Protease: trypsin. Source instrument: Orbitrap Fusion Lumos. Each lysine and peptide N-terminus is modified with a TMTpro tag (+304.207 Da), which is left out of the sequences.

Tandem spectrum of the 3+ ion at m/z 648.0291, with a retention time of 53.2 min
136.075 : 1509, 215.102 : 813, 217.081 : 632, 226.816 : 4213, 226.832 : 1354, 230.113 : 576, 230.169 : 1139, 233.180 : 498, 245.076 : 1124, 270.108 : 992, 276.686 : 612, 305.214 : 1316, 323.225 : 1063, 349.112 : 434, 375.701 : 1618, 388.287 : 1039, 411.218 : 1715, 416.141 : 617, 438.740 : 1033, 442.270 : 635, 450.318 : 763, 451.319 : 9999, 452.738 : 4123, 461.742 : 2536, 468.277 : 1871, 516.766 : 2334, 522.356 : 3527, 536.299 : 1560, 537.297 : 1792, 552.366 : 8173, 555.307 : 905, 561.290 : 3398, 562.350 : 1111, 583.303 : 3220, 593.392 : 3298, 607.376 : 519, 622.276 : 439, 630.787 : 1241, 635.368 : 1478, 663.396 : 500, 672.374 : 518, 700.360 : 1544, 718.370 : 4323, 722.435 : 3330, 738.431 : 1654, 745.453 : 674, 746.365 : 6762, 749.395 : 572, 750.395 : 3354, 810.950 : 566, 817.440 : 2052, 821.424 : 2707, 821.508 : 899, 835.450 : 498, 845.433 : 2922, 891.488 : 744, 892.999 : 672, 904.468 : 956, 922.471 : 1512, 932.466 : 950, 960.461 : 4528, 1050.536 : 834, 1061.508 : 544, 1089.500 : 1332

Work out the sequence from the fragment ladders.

Taking the precursor at m/z 648.0291 with its charge of 3+, we get a neutral mass of 1941.065 Da.

The y-ion series, read from the C-terminus, with a start of 19.018 (water plus a proton):
y1 451.319: +432.301 = K(+304.21)
y2 522.356: +71.037 = A
y3 593.392: +71.036 = A
y4 722.435: +129.043 = E
y5 821.508: +99.073 = V
The last y ion falls 1120.56 short of MH+, which corresponds to a gap that this step does not resolve

b series, read from the N-terminus, beginning at a proton (1.007):
b? 536.299: +535.292 = tentatively C + Q, after taking off the terminal +304.21, order unknown
b? 635.368: +99.069 = V
b? 750.395: +115.027 = D
b? 821.424: +71.029 = A
b? 922.471: +101.047 = T
b? 1050.536: +128.065 = Q

b 1050.536 plus y 821.508 differs from the neutral mass plus two protons by 71.04 = A

Sequence with mass gaps: [535.292 Da]VDATQAVEAAK.

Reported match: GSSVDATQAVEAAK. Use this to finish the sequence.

535.292 Da is [+304.2071]-GSS, whose residues add up to 535.293.
The peptide's calculated mass is 1941.066 Da.

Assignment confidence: secure
Peak identities:
mz,ion
451.319,y1
522.356,y2
750.395,b5
722.435,y4
593.392,y3
821.424,b6
536.299,b3
922.471,b7
635.368,b4
305.214,intact tag
904.468,b7-H2O
821.508,y5
1050.536,b8
607.376,a4